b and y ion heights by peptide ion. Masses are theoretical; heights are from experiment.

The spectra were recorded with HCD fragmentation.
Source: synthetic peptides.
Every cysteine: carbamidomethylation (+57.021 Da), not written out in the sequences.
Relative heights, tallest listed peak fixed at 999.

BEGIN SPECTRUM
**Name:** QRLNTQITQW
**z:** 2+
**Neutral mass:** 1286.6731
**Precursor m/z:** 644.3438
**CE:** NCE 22
Product m/z,Int.,assignment
205.097,340,y1+
285.167,40,b2+
333.156,360,y2+
371.204,140,b6++
398.251,20,b3+
427.746,140,b7++
434.203,350,y3+
478.270,240,b8++
512.294,60,b4+
542.299,410,b9++
547.287,90,y4+
613.342,90,b5+
675.346,40,y5+
741.400,360,b6+
776.394,30,y6+
854.484,999,b7+
955.532,669,b8+
1003.521,40,y8+
1083.591,569,b9+
END SPECTRUM

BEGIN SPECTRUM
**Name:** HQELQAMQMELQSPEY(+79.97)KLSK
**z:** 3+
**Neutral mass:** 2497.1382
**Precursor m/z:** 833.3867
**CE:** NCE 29
Product m/z,Int.,assignment
147.113,80,y1+
234.145,120,y2+
266.125,230,b2+
318.659,50,b5++
354.177,170,b6++
395.167,90,b3+
419.697,240,b7++
472.728,380,y7++
475.324,60,y4+
483.727,200,b8++
508.251,170,b4+
516.244,320,y8++
549.247,230,b9++
613.768,230,b10++
636.310,270,b5+
636.815,180,y10++
670.310,70,b11++
701.337,110,y11++
707.347,589,b6+
718.354,110,y5+
766.857,130,y12++
777.856,100,b13++
838.388,420,b7+
847.396,80,y6+
944.449,999,y7+
966.446,609,b8+
1031.481,789,y8+
1097.487,180,b9+
1117.018,70,y18++
1133.008,60,b18++
1226.529,450,b10+
1272.624,140,y10+
1339.613,190,b11+
1467.672,80,b12+
END SPECTRUM

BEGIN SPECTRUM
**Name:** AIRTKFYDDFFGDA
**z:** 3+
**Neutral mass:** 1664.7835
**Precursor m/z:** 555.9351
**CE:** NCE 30
Product m/z,Int.,assignment
185.128,40,b2+
205.082,589,y2+
262.103,70,y3+
341.230,180,b3+
440.756,50,b7++
442.277,100,b4+
498.269,340,b8++
570.372,130,b5+
629.317,999,b10++
702.851,180,b11++
717.441,300,b6+
731.362,120,b12++
788.875,739,b13++
880.504,110,b7+
995.531,160,b8+
1110.558,120,b9+
1257.626,80,b10+
END SPECTRUM

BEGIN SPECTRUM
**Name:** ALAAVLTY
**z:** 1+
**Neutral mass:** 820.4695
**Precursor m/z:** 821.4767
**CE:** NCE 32
Product m/z,Int.,assignment
182.081,30,y1+
185.128,150,b2+
256.166,539,b3+
283.129,130,y2+
327.203,999,b4+
396.213,40,y3+
426.271,619,b5+
539.355,60,b6+
640.403,30,b7+
END SPECTRUM

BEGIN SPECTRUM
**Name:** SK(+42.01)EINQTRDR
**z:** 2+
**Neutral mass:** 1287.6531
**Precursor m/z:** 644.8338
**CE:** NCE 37
Product m/z,Int.,assignment
175.119,959,y1+
258.145,999,b2+
290.146,170,y2+
387.187,929,b3+
395.202,60,y6++
446.247,20,y3+
451.744,350,y7++
500.271,90,b4+
516.265,80,y8++
601.318,60,y9++
614.314,40,b5+
675.353,40,y5+
742.373,30,b6+
789.396,40,y6+
843.421,40,b7+
999.522,70,b8+
1031.523,40,y8+
1114.549,400,b9+
END SPECTRUM

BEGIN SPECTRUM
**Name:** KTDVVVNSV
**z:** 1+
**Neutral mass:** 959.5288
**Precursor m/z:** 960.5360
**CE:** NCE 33
Product m/z,Int.,assignment
230.150,100,b2+
319.161,60,y3+
345.177,320,b3+
418.230,30,y4+
444.245,559,b4+
543.314,999,b5+
642.382,699,b6+
756.425,180,b7+
843.457,140,b8+
END SPECTRUM

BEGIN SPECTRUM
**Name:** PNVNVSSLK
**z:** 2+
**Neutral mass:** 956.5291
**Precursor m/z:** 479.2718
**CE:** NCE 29
Product m/z,Int.,assignment
147.113,260,y1+
212.103,949,b2+
260.197,90,y2+
311.171,210,b3+
347.229,150,y3+
425.214,100,b4+
434.261,380,y4+
524.283,70,b5+
533.329,240,y5+
647.372,599,y6+
698.347,50,b7+
746.441,759,y7+
860.484,999,y8+
END SPECTRUM

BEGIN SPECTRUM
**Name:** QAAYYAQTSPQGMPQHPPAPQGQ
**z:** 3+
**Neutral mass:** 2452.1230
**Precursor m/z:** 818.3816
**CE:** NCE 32
Product m/z,Int.,assignment
136.074,390,imm(Y)
147.076,170,y1+
200.103,210,b2+
204.098,230,y2+
271.140,230,b3+
332.156,40,y3+
429.209,470,y4+
434.203,140,b4+
528.765,160,y10++
597.267,150,b5+
668.304,90,b6+
694.352,999,y7+
735.351,210,y14++
796.362,50,b7+
831.411,120,y8+
880.396,50,b16++
897.410,40,b8+
984.442,90,b9+
1056.522,919,y10+
1187.563,60,y11+
1244.584,160,y12+
1469.695,190,y14+
END SPECTRUM

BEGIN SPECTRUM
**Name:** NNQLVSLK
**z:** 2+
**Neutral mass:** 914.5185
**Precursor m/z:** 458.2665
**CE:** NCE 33
Product m/z,Int.,assignment
147.113,999,y1+
229.093,240,b2+
260.197,300,y2+
347.229,869,y3+
357.152,130,b3+
446.297,649,y4+
470.236,60,b4+
559.381,559,y5+
687.440,280,y6+
END SPECTRUM

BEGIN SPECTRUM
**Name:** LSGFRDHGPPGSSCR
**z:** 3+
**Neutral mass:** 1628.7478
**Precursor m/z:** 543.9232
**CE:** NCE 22
Product m/z,Int.,assignment
201.123,176,b2+
332.148,88,y6++
380.674,999,y7++
407.204,206,b7++
409.185,441,y8++
435.714,617,b8++
477.714,88,y9++
484.241,764,b9++
509.214,59,y4+
532.767,88,b10++
535.228,176,y10++
561.278,59,b11++
566.235,147,y5+
613.278,29,y11++
663.288,940,y6+
676.341,29,b6+
686.812,29,y12++
715.323,676,y13++
728.325,59,b14++
758.839,735,y14++
760.341,147,y7+
813.400,353,b7+
817.362,118,y8+
870.422,441,b8+
END SPECTRUM